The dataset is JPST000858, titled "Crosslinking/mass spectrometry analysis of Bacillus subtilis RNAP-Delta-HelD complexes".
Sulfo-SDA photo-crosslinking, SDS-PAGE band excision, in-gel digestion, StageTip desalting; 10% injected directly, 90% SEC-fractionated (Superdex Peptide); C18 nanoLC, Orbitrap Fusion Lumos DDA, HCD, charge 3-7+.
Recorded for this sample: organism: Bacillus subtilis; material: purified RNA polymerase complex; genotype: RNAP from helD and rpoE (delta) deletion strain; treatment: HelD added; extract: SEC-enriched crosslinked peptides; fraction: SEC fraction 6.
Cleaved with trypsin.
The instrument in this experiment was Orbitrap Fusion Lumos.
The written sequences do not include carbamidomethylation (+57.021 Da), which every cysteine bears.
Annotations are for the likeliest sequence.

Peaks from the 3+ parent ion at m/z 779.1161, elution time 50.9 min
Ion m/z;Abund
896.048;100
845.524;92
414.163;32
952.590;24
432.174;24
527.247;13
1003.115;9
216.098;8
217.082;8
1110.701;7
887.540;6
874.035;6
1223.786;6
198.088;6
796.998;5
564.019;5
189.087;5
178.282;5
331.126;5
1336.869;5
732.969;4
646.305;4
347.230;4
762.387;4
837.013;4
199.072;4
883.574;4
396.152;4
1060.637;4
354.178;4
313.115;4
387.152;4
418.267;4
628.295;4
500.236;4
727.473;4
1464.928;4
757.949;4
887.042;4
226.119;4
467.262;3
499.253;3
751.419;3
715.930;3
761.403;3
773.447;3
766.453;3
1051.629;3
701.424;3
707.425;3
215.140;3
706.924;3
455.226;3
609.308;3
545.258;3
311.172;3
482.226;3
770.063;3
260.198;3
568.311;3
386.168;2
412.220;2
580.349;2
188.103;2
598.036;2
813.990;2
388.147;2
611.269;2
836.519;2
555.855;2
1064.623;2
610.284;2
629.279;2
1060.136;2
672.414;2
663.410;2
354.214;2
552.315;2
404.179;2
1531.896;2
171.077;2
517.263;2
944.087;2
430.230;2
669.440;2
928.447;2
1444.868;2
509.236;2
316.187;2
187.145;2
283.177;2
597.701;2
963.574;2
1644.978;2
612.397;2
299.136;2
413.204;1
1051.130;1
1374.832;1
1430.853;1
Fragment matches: [(260.20, "y2"), (347.23, "y3"), (418.27, "y4"), (727.47, "y7"), (883.57, "y8"), (1110.70, "y10"), (555.86, "y10++"), (1223.79, "y11"), (612.40, "y11++"), (1336.87, "y12"), (1464.93, "y13"), (732.97, "y13++"), (797.00, "y14++"), (845.52, "y15++"), (896.05, "y16++"), (952.59, "y17++"), (1003.12, "y18++"), (1060.14, "y19++"), (217.08, "b2"), (331.13, "b3"), (432.17, "b4"), (545.26, "b5"), (646.31, "b6"), (836.52, "y15-H2O++"), (837.01, "y15-NH3++"), (887.04, "y16-H2O++"), (887.54, "y16-NH3++"), (1051.13, "y19-H2O++"), (1051.63, "y19-NH3++"), (199.07, "b2-H2O"), (313.12, "b3-H2O"), (414.16, "b4-H2O"), (527.25, "b5-H2O"), (628.30, "b6-H2O"), (629.28, "b6-NH3"), (189.09, "a2"), (404.18, "a4"), (517.26, "a5"), (773.45, "precursor-NH3+++"), (187.15, "int TI-CO"), (188.10, "int TN-CO"), (198.09, "int TN-H2O"), (215.14, "int TI"), (216.10, "int TN"), (226.12, "int PQ"), (316.19, "int TIT"), (354.18, "int PQQ"), (430.23, "int TNTI"), (455.23, "int TPQQ"), (467.26, "int PQQL"), (580.35, "int PQQLI"), (1060.64, "y19++ isotope")]
Sequences that fit:
- DTNTITPQQLINIRPVIASIK (99%)
Modified residues: none
Chemical formula: C103H179N29O32
Precursor error: -0.3 ppm
Bond coverage: 15 of 20
Neutral mass: 2334.326 Da